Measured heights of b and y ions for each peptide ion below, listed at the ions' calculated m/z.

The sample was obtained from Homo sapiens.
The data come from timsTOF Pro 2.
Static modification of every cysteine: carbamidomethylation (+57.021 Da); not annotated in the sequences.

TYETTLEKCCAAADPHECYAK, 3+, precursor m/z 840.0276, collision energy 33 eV
452.703 83 y(7)++
510.216 73 y(8)++
670.286 38 y(5)
709.340 54 b(6)
750.329 49 b(13)++
776.802 100 y(13)++
807.842 61 b(14)++
838.383 60 b(7)
904.398 68 y(7)
924.898 44 b(16)++
966.478 37 b(8)
1012.437 67 y(17)++
1090.462 31 y(9)
1126.509 52 b(9)
1127.482 51 y(19)++
1150.966 70 b(19)++

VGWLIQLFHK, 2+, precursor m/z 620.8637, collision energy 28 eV
284.172 59 y(2)
343.176 28 b(3)
431.240 57 y(3)
456.261 59 b(4)
544.324 43 y(4)
569.345 50 b(5)
672.383 40 y(5)
697.403 29 b(6)
785.467 100 y(6)
810.487 57 b(7)
898.551 29 y(7)
957.556 41 b(8)
1094.615 45 b(9)
1141.652 28 y(9)

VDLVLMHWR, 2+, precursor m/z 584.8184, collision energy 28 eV
215.103 34 b(2)
328.187 32 b(3)
361.198 20 y(2)
427.255 42 b(4)
498.257 27 y(3)
540.339 41 b(5)
629.298 56 y(4)
671.380 15 b(6)
742.382 100 y(5)
808.439 20 b(7)
841.450 49 y(6)
954.534 25 y(7)
994.518 15 b(8)
1069.561 29 y(8)

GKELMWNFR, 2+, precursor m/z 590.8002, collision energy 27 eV
315.166 72 b(3)
428.250 35 b(4)
559.291 25 b(5)
622.310 44 y(4)
745.370 81 b(6)
753.350 71 y(5)
866.434 100 y(6)
995.477 70 y(7)

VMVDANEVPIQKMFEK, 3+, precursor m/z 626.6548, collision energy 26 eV
330.185 100 b(3)
423.224 75 y(3)
445.212 83 b(4)
462.255 62 y(7)++
510.781 64 y(8)++
554.264 48 y(4)
624.836 56 y(10)++
630.292 17 b(6)
681.858 69 y(11)++
682.359 85 y(5)
717.376 50 y(12)++
759.334 63 b(7)
774.890 79 y(13)++
810.418 37 y(6)
824.424 61 y(14)++
858.403 35 b(8)
889.944 57 y(15)++
923.502 52 y(7)
1020.555 53 y(8)

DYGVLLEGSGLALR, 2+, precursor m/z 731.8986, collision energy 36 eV
336.119 71 b(3)
359.240 47 y(3)
435.187 50 b(4)
529.346 14 y(5)
548.271 100 b(5)
616.378 54 y(6)
661.356 14 b(6)
673.399 51 y(7)
790.398 47 b(7)
802.442 58 y(8)
847.420 60 b(8)
915.526 75 y(9)
991.473 47 b(10)
1028.610 92 y(10)
1127.678 34 y(11)
1184.700 17 y(12)

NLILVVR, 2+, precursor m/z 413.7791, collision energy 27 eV
228.134 36 b(2)
341.218 27 b(3)
373.256 50 y(3)
486.340 100 y(4)
599.424 87 y(5)
712.508 22 y(6)

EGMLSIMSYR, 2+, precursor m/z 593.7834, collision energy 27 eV
318.112 97 b(3)
425.214 34 y(3)
556.255 100 y(4)
631.312 79 b(6)
669.339 69 y(5)
756.371 58 y(6)
849.384 86 b(8)
869.455 81 y(7)
1000.495 32 y(8)

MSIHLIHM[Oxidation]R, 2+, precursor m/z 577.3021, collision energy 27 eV
459.213 100 y(3)
469.223 33 b(4)
572.297 38 y(4)
582.307 69 b(5)
685.381 57 y(5)
695.391 55 b(6)
822.440 79 y(6)
832.450 40 b(7)

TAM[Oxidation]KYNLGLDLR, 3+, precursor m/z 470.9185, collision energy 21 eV
288.203 79 y(2)
403.230 44 y(3)
448.221 93 b(8)++
504.763 99 b(9)++
516.314 100 y(4)
573.336 55 y(5)
611.286 76 b(5)
619.832 71 y(10)++
686.420 41 y(6)
725.329 39 b(6)
838.413 56 b(7)
895.434 61 b(8)